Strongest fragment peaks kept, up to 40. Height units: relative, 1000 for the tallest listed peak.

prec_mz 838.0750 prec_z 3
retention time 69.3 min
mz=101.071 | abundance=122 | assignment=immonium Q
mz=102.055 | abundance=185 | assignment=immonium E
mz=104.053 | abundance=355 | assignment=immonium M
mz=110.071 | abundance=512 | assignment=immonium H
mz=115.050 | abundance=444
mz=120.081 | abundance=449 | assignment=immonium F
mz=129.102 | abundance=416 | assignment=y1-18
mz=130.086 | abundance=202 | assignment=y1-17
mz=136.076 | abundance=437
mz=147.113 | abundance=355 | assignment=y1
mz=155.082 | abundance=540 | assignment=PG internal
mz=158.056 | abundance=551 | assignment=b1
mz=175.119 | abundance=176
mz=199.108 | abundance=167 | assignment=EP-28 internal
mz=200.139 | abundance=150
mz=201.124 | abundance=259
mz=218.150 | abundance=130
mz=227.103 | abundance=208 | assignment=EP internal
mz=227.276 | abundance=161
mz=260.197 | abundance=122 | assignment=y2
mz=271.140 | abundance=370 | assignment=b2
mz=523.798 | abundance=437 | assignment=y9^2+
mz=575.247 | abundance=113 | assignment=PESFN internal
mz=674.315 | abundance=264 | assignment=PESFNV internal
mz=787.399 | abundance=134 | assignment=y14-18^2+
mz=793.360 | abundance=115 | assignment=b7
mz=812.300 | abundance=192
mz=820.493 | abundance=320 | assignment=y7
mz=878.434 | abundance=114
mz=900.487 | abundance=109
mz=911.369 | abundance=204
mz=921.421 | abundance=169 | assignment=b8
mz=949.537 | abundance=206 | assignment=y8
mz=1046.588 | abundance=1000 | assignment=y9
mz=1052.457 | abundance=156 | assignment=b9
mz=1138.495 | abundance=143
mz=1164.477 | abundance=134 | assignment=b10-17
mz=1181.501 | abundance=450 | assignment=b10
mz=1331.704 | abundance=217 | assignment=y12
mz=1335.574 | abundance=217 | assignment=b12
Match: (+43.01)-NIVDGNHQMEPGMPESFNVLLK
Probability: 90%
Modified residues: carbamylation on the N-terminus | Molecular formula: C108H170N30O35S2 | Precursor error: +5.8 ppm | Explained intensity: 77% | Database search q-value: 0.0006 | Precursor neutral mass: 2511.203 Da | Stretches of unproven order: V3-H7, P11-G12, S16-L20

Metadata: The sample was digested using trypsin. Precursor fragmentation: HCD.